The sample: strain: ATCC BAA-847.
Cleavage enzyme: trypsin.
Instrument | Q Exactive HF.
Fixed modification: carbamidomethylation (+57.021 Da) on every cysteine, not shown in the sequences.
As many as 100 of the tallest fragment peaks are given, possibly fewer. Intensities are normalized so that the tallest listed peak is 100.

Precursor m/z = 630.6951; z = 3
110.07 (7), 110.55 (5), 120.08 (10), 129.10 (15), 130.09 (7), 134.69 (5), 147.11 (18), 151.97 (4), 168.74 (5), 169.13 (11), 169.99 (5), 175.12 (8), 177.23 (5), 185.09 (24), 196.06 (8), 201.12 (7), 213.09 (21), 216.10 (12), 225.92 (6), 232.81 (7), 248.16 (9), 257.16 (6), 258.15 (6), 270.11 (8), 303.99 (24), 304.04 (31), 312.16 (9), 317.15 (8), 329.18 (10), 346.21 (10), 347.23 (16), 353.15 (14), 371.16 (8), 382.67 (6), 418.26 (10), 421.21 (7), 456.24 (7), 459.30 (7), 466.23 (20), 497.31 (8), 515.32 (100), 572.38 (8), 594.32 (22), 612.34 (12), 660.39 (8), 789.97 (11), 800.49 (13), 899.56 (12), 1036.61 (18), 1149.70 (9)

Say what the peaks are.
[(110.07, "Imm-H"), (129.10, "y1-H2O"), (130.09, "y1-NH3"), (147.11, "y1"), (185.09, "a2"), (213.09, "b2"), (258.15, "y2-NH3"), (312.16, "b3"), (317.15, "int TNT"), (329.18, "y3-NH3"), (346.21, "y3"), (459.30, "y4"), (572.38, "y5"), (789.97, "y14^2+"), (800.49, "y7"), (899.56, "y8"), (1036.61, "y9"), (1149.70, "y10")]

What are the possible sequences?
DPVTNTIIHVDLLLAQK (prob. 0.99)

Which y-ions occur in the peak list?
y1, y3, y4, y5, y7, y8, y9, y10 and y14.

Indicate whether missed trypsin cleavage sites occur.
Zero.